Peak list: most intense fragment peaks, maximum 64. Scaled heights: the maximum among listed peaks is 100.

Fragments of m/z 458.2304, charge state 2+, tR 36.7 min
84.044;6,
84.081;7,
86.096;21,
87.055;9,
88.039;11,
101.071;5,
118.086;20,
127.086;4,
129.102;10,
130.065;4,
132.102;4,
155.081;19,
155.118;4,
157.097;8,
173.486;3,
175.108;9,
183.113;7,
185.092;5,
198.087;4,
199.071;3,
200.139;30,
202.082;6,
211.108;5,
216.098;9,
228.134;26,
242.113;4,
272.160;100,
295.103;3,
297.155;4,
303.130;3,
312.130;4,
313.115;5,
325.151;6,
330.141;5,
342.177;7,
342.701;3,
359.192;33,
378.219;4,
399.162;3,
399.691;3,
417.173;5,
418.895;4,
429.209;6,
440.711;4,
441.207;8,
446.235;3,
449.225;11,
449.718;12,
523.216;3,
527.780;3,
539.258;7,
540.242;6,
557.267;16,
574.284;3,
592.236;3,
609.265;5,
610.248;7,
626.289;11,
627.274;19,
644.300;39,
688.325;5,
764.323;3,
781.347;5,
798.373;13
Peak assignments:
- y1, 118.086
- y2, 175.108
- y3, 272.160
- y4, 359.192
- y6, 574.284
- y7, 688.325
- b2, 228.134
- b3, 342.177
- b4, 429.209
- b5, 557.267
- b6, 644.300
- b8, 798.373
- y2-H2O, 157.097
- b2-NH3, 211.108
- b3-NH3, 325.151
- b5-H2O, 539.258
- b5-NH3, 540.242
- b6-H2O, 626.289
- b6-NH3, 627.274
- b8-NH3, 781.347
- a1, 87.055
- a2, 200.139
- parent-H2O++, 449.225
- parent-NH3++, 449.718
- internal PG-CO, 127.086
- internal PG, 155.081
- internal SP, 185.092
- internal SQ-H2O, 198.087
- internal NS, 202.082
- internal SQ, 216.098
- internal SPG, 242.113
- internal SQS, 303.130
- internal NSQ-H2O, 312.130
- internal NSQ, 330.141
- internal NSQS, 417.173
- imm Q-NH3, 84.044
- imm L/I, 86.096
- imm Q, 101.071
Top candidate: NLNSQSPGV (high, 99%)
Chemical formula: C37H62N12O15
Monoisotopic mass: 914.4458 Da
Share of listed intensity explained: 81%
Backbone bonds with an ion: 7 of 8
Source protein: tRNA (32-2'-O)-methyltransferase regulator THADA (THADA, Q6YHU6)
Species: Homo sapiens
Observed mass: 914.446 Da
Order not shown by the fragments: N1-L2

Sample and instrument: The sample comes from Homo sapiens. The samples were not digested with a protease. Acquired on Orbitrap Fusion with HCD.